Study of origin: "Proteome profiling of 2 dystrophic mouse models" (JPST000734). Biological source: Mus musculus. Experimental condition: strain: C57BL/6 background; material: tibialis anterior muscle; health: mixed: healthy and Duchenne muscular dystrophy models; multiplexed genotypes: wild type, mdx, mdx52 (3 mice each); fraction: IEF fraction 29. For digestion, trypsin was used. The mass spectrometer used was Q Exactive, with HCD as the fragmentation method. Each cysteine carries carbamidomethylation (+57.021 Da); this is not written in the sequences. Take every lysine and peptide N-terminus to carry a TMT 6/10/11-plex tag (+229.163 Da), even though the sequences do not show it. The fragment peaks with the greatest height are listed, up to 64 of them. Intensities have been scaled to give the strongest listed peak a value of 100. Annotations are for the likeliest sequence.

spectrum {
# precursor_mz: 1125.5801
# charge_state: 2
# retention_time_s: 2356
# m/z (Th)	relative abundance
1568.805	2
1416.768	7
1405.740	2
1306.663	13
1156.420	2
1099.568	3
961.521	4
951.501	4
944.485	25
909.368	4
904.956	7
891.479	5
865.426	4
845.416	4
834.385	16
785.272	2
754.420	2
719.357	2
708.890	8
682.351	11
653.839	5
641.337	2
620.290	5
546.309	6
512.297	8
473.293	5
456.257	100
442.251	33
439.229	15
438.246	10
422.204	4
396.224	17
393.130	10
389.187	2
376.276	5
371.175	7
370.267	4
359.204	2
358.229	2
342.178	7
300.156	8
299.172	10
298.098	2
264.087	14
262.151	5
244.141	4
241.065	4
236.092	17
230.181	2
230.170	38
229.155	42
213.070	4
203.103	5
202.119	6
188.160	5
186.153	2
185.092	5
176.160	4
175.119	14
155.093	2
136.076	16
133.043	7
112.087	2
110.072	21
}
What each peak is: {"y1": 175.119, "y2": 262.151, "y3": 359.204, "y4": 456.257, "y6": 682.351, "y7": 845.416, "y8": 944.485, "y10": 1416.768, "y10^2+": 708.890, "y13^2+": 904.956, "b2": 442.251, "b4": 719.357, "b5": 834.385, "b7": 1306.663, "b7^2+": 653.839, "b8": 1405.740, "b9": 1568.805, "y2-18": 244.141, "y3-17": 342.178, "y4-18": 438.246, "y4-17": 439.229, "int(PS)": 185.092, "int(DK)": 473.293, "imm. R-17": 112.087, "imm. Y": 136.076, "tag ion": 230.170}
Suggested sequence: PDSW[+3.9949]DKDVYPEPPSR
Estimated confidence: 90%
Modified residues: oxidation to kynurenine on W4
Bonds covered: 10 of 14
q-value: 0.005
Species: Mus musculus
Order not shown by the fragments: P1-D2, S3-W4, K6-D7, P10-E11